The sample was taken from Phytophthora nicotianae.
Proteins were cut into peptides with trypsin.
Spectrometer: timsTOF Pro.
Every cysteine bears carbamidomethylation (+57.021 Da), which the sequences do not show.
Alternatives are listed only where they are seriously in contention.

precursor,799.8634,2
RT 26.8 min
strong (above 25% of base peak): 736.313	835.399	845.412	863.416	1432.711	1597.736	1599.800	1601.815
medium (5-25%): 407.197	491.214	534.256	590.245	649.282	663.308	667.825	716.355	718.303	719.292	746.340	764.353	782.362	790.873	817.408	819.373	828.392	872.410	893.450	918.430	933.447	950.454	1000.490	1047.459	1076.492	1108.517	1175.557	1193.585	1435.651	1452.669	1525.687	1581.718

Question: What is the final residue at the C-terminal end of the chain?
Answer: Glutamine (Q)

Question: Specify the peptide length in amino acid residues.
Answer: 15 residues.

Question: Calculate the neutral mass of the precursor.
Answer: 1597.712 Da, where the mass equals 2 times (m/z − 1.00728).

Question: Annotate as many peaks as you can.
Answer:
  491.214 y4
  534.256 b5
  649.282 y6
  663.308 b6
  718.303 y7-H2O
  719.292 y7-NH3
  736.313 y7
  746.340 b7-H2O
  764.353 b7
  790.873 prec-H2O++
  835.399 y8
  845.412 b8-H2O
  863.416 b8
  918.430 y9-H2O
  950.454 b9
  1047.459 y10-H2O
  1108.517 b11
  1435.651 b14-NH3
  1452.669 b14

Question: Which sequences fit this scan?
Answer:
1. FGLESETVSGTTDQQ (99%)